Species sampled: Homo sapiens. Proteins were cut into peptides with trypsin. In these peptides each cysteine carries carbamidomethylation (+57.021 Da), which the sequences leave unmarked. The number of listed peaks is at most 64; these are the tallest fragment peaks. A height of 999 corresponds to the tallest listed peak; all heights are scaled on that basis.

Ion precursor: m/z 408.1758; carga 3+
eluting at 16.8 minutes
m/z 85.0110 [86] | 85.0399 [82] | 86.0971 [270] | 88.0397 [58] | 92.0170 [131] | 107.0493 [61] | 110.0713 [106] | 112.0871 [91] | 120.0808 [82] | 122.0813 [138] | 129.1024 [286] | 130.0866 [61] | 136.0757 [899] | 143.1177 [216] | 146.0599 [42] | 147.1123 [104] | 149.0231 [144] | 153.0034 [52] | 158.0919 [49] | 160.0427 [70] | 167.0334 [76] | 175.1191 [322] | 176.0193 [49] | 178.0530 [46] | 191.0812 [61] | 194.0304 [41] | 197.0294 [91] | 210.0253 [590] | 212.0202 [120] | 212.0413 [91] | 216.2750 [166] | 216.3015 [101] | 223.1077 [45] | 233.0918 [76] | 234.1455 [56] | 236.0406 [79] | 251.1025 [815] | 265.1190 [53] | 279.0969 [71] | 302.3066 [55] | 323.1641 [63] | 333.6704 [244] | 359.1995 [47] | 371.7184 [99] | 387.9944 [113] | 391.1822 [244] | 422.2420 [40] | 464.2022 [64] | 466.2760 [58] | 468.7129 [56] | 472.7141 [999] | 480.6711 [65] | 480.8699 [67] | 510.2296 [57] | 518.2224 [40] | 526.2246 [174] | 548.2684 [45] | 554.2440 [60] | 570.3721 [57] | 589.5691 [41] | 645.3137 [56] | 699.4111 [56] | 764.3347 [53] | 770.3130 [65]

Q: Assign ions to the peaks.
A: 472.7141 = y7++, 136.0757 = imm Y, 251.1025 = a2, 175.1191 = y1, 391.1822 = y6++, 333.6704 = y5++, 112.0871 = imm R-NH3, 279.0969 = b2, 770.3130 = b6, 464.2022 = y7-NH3++, 554.2440 = y8++, 88.0397 = a1, 510.2296 = y4, 764.3347 = y6-NH3, 158.0919 = y1-NH3

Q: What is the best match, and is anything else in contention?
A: DYYDRGYDR (99%)